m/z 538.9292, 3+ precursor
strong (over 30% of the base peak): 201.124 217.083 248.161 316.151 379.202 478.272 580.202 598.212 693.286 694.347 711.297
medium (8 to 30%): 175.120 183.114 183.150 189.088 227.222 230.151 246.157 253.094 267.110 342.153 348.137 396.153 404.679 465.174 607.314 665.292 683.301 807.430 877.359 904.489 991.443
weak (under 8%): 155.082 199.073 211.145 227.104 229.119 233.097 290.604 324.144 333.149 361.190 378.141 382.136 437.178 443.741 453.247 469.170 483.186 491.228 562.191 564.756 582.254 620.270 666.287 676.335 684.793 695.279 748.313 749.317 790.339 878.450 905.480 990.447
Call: ESEHDLPLSEVMTK (99%)
Elemental formula: C68H111N17O26S
Monoisotopic mass: 1613.7607 Da
Source protein: Inosine-5'-monophosphate dehydrogenase 2 (impdh2, B0UXP9)
Species: Danio rerio
Measured neutral mass: 1613.766 Da
Order not fixed by the main ion series: E1-S2, E3-H4, T13-K14
Marked peaks:
248.161 → y2
379.202 → y3
478.272 → y4
607.314 → y5
694.347 → y6
807.430 → y7
904.489 → y8
217.083 → b2
483.186 → b4
598.212 → b5
711.297 → b6
404.679 → b7++
230.151 → y2-H2O
361.190 → y3-H2O
676.335 → y6-H2O
443.741 → y8-H2O++
199.073 → b2-H2O
465.174 → b4-H2O
580.202 → b5-H2O
290.604 → b5-H2O++
693.286 → b6-H2O
790.339 → b7-H2O
990.447 → b9-H2O
189.088 → a2
683.301 → a6
183.114 → int LS-H2O
183.150 → int LP-CO
201.124 → int LS
211.145 → int LP
229.119 → int DL
233.097 → int MT
253.094 → int HD
267.110 → int EH
316.151 → int SEV
382.136 → int EHD
469.170 → int SEHD

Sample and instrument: Origin (species): Danio rerio. Enzyme: trypsin. Fragmented by HCD.